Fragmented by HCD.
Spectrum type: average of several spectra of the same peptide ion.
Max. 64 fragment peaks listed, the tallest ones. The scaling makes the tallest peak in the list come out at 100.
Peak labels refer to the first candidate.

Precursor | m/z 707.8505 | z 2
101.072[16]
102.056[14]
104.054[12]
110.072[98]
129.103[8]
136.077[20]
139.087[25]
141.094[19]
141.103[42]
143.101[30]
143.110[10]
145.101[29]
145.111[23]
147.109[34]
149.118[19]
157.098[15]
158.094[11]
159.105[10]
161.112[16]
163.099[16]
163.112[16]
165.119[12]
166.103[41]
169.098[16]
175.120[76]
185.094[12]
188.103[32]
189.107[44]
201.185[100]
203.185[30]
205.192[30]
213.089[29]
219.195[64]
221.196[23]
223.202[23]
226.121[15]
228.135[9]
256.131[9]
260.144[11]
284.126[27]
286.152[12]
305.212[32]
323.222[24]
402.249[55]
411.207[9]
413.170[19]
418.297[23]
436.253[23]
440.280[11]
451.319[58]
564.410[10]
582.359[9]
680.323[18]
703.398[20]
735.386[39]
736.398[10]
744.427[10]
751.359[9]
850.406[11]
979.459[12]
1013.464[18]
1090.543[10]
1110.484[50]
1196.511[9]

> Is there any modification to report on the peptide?
Yes, as follows: an iTRAQ 8-plex tag on the N-terminus.

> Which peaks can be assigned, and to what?
- y1 +R, 175.120
- y3 +VQ, 402.249
- y6 +AFD, 735.386
- y7 +D, 850.406
- y8 +E, 979.459
- b1 +[iTRAQ8plex]-M, 436.253
- b3 +ED, 680.323
- b4 +A, 751.359
- b6 +FD, 1013.464
- y1-17, 158.094
- y2-17, 286.152
- immonium Q, 101.072
- immonium E, 102.056
- immonium M, 104.054
- cleaved tag, 305.212
- y6 M+1, 736.398

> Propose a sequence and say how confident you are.
1. [iTRAQ8plex]-MEDAFDVQR, probability 99%

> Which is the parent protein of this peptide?
Ribosomal RNA large subunit methyltransferase K/L (rlmL, P75864), residues 625 to 633.

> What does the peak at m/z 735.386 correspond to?
For m/z 735.386, the assignment is y6: the last 6 residues (AFDVQR), charge 1+.

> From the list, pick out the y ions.
y1, y3, y6, y7 and y8.

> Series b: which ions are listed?
b1, b3, b4 and b6.